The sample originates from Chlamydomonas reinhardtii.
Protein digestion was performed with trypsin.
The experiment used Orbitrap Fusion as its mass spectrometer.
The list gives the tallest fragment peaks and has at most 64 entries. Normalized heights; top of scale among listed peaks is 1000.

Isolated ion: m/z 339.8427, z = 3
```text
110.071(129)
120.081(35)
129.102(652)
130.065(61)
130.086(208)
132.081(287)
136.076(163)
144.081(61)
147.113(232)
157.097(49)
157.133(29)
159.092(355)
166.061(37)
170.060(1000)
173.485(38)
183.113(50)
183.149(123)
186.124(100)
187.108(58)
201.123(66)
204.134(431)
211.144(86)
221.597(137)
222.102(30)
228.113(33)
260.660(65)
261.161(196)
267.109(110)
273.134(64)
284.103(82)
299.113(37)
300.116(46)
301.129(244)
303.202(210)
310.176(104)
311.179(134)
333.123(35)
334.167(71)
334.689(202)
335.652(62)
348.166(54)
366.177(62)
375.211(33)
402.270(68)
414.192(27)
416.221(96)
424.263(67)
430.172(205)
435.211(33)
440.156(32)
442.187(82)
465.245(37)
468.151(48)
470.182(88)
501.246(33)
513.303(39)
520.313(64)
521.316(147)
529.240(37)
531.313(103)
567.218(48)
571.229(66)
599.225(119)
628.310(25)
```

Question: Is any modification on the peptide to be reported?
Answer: None.

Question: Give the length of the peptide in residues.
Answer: Length: 8 residues.

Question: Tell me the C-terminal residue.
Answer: Lysine, symbol K.

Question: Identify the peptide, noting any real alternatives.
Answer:
#1 WYHEVVGK [99%]

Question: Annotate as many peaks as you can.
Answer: 110.071 immonium H, 129.102 y1-H2O, 130.086 y1-NH3, 136.076 immonium Y, 147.113 y1, 159.092 immonium W, 186.124 y2-H2O, 187.108 y2-NH3, 204.134 y2, 303.202 y3, 334.167 precursor-NH3 3+, 334.689 y6 2+, 348.166 int(HEV-H2O), 366.177 int(HEV), 402.270 y4, 416.221 y7 2+, 430.172 int(YHE), 465.245 int(HEVV), 513.303 y5-H2O, 529.240 int(YHEV), 531.313 y5

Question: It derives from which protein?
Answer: acetate--CoA ligase (CHLRE_01g055408v5, A8JCQ8), residues 449 to 456.

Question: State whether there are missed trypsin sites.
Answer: The peptide contains none.

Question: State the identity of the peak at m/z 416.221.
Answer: What appears at m/z 416.221 is y7 2+, namely the last 7 residues (YHEVVGK), charge 2+.